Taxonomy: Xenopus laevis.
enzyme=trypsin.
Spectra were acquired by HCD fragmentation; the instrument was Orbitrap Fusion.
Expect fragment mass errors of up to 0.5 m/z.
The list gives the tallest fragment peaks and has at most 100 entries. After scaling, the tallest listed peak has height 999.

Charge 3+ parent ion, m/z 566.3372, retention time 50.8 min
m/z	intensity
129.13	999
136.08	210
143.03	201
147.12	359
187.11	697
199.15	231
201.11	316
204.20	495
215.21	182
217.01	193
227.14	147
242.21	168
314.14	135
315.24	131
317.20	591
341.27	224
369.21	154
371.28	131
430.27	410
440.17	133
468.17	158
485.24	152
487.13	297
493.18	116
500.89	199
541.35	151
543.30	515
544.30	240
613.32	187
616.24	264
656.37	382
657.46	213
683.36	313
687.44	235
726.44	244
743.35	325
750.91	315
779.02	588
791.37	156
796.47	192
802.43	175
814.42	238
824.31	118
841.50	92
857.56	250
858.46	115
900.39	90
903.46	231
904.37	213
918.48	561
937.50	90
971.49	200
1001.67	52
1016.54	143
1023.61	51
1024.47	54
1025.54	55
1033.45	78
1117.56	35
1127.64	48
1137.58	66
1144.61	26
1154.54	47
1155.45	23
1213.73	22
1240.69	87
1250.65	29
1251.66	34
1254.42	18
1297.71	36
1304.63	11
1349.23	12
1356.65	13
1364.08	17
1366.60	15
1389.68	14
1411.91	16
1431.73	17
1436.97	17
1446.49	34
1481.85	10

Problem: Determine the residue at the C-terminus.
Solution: Lysine, i.e. K.

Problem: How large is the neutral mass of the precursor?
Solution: Neutral mass = 3 × (m/z − 1.00728) = 1695.990 Da.

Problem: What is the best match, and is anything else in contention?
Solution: LKEAGNINNSLLILGK - confident, 99%

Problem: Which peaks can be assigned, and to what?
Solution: 129.13 (y1-H2O); 147.12 (y1); 187.11 (y2-NH3); 204.20 (y2); 242.21 (b2); 317.20 (y3); 371.28 (b3); 430.27 (y4); 543.30 (y5); 544.30 (y5 13C); 613.32 (b6); 656.37 (y6); 657.46 (y6 13C); 726.44 (b7); 743.35 (y7); 857.56 (y8); 858.46 (y8 13C); 937.50 (b9-NH3); 971.49 (y9); 1023.61 (b10-H2O); 1024.47 (b10-NH3); 1137.58 (b11-NH3); 1154.54 (b11); 1155.45 (b11 13C); 1250.65 (b12-NH3)

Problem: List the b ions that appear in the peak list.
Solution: b2, b3, b6, b7 and b11.

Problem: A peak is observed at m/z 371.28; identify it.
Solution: You are looking at b3 at m/z 371.28, which corresponds to the first 3 residues (LKE), charge 1+.